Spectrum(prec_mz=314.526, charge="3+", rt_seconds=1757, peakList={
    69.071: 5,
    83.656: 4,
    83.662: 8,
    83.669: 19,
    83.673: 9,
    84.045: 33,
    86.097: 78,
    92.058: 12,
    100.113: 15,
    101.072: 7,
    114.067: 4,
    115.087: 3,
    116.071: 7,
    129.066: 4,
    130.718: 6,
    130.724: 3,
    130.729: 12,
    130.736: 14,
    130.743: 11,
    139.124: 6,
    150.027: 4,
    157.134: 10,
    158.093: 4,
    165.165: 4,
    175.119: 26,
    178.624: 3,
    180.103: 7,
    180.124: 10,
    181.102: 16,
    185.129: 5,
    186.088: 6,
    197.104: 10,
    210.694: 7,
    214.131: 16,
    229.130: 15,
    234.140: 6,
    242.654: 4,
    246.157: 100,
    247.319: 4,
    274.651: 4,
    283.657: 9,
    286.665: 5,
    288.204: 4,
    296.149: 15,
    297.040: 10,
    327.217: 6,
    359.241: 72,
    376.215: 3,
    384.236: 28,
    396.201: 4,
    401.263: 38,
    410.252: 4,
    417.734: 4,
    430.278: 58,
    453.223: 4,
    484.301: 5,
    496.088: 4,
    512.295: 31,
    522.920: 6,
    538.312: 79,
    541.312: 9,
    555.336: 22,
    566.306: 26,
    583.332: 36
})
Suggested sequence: GRIGQAIAR (0.99)
Modifications: none | Formula: C39H72N16O11 | Source protein: Glyoxylate reductase/hydroxypyruvate reductase (GRHPR, Q9UBQ7) | Protein positions: 162-170 | Residues the ladder does not order: G1-R2
Peak identities:
84.05	imm. Q-17
86.10	imm. L/I
101.07	imm. Q
157.13	int. AI-28
158.09	y1-17
175.12	y1
180.12	y3^2
185.13	int. AI
186.09	int. GQ
197.10	b2-17
214.13	b2
229.13	y2-17
246.16	y2
283.66	b6-17^2
327.22	b3
359.24	y3
384.24	b4
430.28	y4
484.30	a5
512.30	b5
541.31	y5-17
555.34	a6
566.31	b6-17
583.33	b6

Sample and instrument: Sample: Homo sapiens. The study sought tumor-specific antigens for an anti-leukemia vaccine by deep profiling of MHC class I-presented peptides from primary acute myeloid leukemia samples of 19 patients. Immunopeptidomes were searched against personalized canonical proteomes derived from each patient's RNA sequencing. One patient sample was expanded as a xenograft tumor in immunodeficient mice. Sample conditions: material: xenograft tumor from NSG mouse; clinical group: acute myeloid leukemia; extract: MHC class I peptides. Protease digestion: not performed. The mass spectrometer used for acquisition was Q Exactive HF.